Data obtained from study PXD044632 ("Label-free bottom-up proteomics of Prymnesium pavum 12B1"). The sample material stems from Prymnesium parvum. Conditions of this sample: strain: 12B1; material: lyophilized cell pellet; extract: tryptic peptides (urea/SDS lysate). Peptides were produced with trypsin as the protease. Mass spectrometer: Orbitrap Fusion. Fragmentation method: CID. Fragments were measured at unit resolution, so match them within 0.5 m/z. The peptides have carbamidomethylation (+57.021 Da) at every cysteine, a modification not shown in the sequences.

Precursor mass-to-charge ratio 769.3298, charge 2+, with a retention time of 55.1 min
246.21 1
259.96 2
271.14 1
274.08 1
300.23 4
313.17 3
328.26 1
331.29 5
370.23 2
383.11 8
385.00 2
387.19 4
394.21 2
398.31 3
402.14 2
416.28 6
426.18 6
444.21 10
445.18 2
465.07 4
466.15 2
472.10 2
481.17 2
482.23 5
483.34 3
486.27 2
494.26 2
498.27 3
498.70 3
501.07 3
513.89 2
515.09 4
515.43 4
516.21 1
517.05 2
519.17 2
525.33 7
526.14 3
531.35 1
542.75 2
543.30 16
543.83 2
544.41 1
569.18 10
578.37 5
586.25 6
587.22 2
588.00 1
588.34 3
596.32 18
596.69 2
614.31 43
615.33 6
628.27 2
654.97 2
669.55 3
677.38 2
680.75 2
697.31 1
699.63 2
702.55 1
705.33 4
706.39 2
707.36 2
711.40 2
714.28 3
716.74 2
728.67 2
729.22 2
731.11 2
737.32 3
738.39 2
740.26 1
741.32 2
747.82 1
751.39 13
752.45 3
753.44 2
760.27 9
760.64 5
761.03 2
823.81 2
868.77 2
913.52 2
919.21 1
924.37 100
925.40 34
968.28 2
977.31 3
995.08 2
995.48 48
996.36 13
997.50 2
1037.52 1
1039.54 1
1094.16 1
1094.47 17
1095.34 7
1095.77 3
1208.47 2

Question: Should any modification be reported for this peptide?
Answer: Yes. On the peptide: oxidation on M12.

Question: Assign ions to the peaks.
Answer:
924.37: y8
995.48: y9
498.27: y9++
1094.47: y10
705.33: y13++
444.21: b5
543.30: b6
614.31: b7
913.52: b10
977.31: y9-H2O
313.17: b4-H2O
426.18: b5-H2O
525.33: b6-H2O
596.32: b7-H2O
416.28: a5
760.27: precursor-H2O++
445.18: b5 isotope
526.14: b6-H2O isotope
615.33: b7 isotope
925.40: y8 isotope
996.36: y9 isotope
1095.34: y10 isotope

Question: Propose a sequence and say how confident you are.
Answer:
- AGSDIVAPSDMM(+15.99)DGR 85%
- AGSDIVAPSDM(+15.99)MDGR 15%

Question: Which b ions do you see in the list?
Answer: b5, b6, b7 and b10.

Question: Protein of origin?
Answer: Delta-aminolevulinic acid dehydratase (AB1Y20_021214, A0AB34JJ04), residues 220 to 234.

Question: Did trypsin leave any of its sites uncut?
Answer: No, none.

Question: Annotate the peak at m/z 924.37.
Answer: mz=924.37; ion=y8; description=the last 8 residues (PSDMMDGR), charge 1+